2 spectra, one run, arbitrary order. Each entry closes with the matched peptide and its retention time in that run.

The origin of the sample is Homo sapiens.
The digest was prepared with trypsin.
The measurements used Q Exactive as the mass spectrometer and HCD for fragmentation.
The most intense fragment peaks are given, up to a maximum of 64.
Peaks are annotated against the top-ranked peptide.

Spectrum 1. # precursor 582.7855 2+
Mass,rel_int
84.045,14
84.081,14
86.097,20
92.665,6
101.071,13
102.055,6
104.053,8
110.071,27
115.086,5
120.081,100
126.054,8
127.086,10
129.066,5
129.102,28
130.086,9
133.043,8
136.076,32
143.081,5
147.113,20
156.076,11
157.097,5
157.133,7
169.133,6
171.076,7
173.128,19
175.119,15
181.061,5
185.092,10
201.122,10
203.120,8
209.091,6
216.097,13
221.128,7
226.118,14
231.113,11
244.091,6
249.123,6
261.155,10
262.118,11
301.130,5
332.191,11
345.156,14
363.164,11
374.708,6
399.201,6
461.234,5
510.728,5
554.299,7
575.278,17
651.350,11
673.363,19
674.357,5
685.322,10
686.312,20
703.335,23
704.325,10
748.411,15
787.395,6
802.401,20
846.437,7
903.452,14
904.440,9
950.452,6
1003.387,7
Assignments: 147.113 y1 +K, 261.155 y2 +N, 332.191 y3 +A, 461.234 y4 +E, 575.278 y5 +N, 703.335 y6 +Q, 802.401 y7 +V, 903.452 y8 +T, 262.118 b3 +GGF, 363.164 b4 +T, 129.102 y1-H2O, 130.086 y1-NH3, 685.322 y6-H2O, 686.312 y6-NH3, 345.156 b4-H2O, 84.045 immonium E-H2O, 84.081 immonium K-NH3, 101.071 immonium Q, 102.055 immonium E, 120.081 immonium F
Plausible peptides: {"GGFTVQNEANK": "confident, 99%"}
RT (min): 22.9

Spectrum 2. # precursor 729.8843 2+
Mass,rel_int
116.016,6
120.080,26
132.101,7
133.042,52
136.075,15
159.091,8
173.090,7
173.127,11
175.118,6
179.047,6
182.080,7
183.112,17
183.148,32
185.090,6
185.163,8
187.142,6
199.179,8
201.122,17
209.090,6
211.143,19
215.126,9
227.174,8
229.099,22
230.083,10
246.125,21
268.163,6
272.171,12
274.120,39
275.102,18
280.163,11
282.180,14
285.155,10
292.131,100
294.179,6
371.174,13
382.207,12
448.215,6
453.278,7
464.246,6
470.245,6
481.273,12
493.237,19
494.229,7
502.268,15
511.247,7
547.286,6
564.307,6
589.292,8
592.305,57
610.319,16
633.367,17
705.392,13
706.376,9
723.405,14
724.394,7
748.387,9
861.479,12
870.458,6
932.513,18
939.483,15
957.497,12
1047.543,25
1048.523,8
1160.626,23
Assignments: 132.101 y1 +L, 292.131 y2 +C(cam), 502.268 y4 +PI, 589.292 y5 +S, 511.247 b5, 610.319 b6 +V, 723.405 b7 +L, 870.458 b8 +F, 957.497 b9 +S, 274.120 y2-H2O, 209.090 b2-H2O, 493.237 b5-H2O, 494.229 b5-NH3, 592.305 b6-H2O, 705.392 b7-H2O, 706.376 b7-NH3, 939.483 b9-H2O, 268.163 internal PLG, 285.155 internal LGN, 371.174 internal PIC(cam), 382.207 internal PLGN, 481.273 internal PLGNV, 120.080 immonium F, 133.042 immonium C(cam)
Plausible peptides: {"EPLGNVLFSPIC(cam)L": "confident, 99%"}
RT (min): 83.1